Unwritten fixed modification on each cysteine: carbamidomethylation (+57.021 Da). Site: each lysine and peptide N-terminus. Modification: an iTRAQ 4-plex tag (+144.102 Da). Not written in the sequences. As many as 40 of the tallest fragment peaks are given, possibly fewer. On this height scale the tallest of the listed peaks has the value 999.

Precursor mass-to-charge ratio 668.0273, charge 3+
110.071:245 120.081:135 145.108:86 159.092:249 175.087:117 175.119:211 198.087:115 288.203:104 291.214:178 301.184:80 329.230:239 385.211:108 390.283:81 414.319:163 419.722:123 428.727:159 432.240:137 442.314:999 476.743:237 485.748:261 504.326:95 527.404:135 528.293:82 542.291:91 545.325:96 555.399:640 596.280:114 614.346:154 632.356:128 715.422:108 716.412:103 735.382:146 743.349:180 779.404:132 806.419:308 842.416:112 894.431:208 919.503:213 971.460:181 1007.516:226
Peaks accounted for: 175.119 is y1 +R, 735.382 is y7, 806.419 is y8 +A, 919.503 is y9 +I, 432.240 is b3 +GVM, 545.325 is b4 +I, 632.356 is b5 +S, 385.211 is b6^2+ +H, 428.727 is b7^2+ +S, 485.748 is b8^2+ +N, 542.291 is b9^2+ +I, 614.346 is b5-H2O, 419.722 is b7-H2O^2+, 476.743 is b8-H2O^2+, 110.071 is imm H, 145.108 is cleaved tag
Candidates:
#1 GVMISHSNIIASITGMAR | firm
Monoisotopic mass: 2001.0621 Da
Precursor error: -1.0 ppm
Share of listed intensity explained: 36%
Backbone bonds with an ion: 10 of 17
Protein's organism: Mus musculus
Precursor neutral mass: 2001.060 Da
Order not shown by the fragments: G1-M3, S12-A17

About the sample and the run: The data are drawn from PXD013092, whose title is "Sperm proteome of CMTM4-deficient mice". The sample derives from Mus musculus. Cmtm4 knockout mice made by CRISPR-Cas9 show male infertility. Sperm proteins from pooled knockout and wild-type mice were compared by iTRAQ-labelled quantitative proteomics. The digestion used trypsin. Acquisition instrument: Q Exactive.